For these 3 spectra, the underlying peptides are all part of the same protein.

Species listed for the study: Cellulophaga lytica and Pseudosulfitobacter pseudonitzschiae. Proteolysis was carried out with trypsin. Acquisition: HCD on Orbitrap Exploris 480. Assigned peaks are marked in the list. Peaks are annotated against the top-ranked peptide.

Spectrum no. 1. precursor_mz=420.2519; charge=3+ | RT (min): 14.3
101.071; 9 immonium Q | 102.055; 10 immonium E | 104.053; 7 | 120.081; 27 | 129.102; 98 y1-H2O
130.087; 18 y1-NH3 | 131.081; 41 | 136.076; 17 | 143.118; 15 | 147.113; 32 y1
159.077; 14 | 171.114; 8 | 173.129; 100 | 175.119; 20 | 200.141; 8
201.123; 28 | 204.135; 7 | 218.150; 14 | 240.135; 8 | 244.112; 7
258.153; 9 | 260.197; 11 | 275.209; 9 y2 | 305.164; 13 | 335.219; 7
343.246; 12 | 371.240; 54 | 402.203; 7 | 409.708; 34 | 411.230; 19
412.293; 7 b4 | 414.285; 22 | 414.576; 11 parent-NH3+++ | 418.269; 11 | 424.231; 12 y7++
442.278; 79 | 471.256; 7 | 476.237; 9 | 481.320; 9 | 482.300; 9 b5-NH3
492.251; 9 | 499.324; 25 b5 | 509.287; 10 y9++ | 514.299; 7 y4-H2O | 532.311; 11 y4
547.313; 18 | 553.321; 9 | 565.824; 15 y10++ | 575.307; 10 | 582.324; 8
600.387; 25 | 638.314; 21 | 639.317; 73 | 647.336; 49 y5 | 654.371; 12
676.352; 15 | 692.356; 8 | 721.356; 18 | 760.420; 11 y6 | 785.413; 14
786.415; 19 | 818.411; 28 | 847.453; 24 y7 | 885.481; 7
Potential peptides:
1) KLGISIDEQKK 99%

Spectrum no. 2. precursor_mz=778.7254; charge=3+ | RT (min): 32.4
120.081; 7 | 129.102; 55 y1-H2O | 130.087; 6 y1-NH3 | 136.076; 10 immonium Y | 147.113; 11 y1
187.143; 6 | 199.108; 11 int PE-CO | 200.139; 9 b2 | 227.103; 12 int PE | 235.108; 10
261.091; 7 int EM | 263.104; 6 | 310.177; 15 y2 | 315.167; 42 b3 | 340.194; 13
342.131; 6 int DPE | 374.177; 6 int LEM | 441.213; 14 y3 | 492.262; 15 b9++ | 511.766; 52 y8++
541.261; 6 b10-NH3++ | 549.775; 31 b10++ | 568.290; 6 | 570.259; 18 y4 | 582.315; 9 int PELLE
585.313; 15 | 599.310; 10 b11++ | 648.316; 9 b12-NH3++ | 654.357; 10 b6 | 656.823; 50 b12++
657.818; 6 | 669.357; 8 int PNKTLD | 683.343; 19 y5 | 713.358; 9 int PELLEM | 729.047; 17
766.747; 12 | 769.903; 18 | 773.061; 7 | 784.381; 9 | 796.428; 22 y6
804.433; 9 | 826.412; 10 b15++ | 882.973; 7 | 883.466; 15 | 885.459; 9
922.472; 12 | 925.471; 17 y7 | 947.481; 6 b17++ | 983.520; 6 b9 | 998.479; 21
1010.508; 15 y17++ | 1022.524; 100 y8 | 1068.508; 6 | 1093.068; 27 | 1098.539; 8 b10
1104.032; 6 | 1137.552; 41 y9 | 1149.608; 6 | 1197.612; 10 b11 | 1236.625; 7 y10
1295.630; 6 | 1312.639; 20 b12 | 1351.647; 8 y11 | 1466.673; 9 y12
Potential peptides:
1) KADPNKTLDDVDPELLEMYK 99%

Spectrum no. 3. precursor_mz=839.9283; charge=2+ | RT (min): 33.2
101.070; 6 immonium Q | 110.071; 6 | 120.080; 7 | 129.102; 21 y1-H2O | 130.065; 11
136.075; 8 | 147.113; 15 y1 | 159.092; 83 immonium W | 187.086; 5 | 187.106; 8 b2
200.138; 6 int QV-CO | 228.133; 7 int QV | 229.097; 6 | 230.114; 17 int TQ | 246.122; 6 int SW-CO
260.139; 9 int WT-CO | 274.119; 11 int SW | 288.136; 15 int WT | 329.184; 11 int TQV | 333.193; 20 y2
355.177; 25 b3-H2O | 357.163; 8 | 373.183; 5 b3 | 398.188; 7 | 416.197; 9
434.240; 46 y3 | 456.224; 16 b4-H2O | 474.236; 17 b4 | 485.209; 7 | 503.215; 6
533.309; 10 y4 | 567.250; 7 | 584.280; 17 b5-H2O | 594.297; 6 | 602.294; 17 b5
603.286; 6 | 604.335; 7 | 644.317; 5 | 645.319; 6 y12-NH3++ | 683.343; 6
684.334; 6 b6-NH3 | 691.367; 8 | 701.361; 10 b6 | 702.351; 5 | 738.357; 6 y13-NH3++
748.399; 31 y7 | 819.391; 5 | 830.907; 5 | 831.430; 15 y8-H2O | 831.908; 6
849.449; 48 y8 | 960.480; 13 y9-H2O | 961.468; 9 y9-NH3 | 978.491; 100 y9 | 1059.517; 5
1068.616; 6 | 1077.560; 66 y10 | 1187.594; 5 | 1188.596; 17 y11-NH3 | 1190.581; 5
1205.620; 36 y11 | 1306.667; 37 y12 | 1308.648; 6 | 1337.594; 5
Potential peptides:
1) VSWTQVETGSAVTWK 99%

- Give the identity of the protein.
  FeS assembly protein SufB (Celly_1513, F0R9K5, Cellulophaga lytica).

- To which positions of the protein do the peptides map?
  KADPNKTLDDVDPELLEMYK (92-111), KLGISIDEQKK (112-122), VSWTQVETGSAVTWK (300-314).

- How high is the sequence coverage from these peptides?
  A total of 46 of 481 residues (10%).